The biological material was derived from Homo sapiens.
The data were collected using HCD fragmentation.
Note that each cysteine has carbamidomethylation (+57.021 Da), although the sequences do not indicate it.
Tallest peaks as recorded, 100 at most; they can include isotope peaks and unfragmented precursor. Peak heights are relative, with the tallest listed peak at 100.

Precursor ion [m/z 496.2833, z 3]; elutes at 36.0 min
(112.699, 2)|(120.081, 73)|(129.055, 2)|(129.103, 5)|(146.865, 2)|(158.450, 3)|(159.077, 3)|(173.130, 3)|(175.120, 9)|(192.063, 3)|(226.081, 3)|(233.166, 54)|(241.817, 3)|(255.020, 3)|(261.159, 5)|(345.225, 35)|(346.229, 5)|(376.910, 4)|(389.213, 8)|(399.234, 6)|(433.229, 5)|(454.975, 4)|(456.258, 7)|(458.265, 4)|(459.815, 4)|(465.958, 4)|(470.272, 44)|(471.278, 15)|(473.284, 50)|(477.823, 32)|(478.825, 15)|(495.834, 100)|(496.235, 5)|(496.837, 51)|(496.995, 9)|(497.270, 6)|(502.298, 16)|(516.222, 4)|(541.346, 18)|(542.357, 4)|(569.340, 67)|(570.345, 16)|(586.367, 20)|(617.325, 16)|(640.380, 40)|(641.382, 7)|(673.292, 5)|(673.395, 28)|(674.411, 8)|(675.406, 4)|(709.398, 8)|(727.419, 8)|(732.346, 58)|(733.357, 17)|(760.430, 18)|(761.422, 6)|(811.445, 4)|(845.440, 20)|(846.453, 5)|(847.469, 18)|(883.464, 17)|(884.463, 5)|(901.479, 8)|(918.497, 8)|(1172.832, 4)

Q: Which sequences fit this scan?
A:
- RIEAVASSSLQGLR	0.99

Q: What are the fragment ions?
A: y1 (175.120) | y3 (345.225) | y4 (473.284) | y5 (586.367) | y6 (673.395) | y7 (760.430) | y8 (847.469) | y9 (918.497) | b3 (399.234) | b4 (470.272) | b5 (569.340) | b6 (640.380) | b7 (727.419) | b9 (901.479) | y4-NH3 (456.258) | b7-H2O (709.398) | b9-H2O (883.464) | a5 (541.346) | int AS (159.077) | y3 isotope (346.229) | b4 isotope (471.278) | b5 isotope (570.345) | b6 isotope (641.382) | b9-H2O isotope (884.463)

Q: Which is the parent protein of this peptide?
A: Nyctalopin (NYX, Q9GZU5), residues 188 to 201.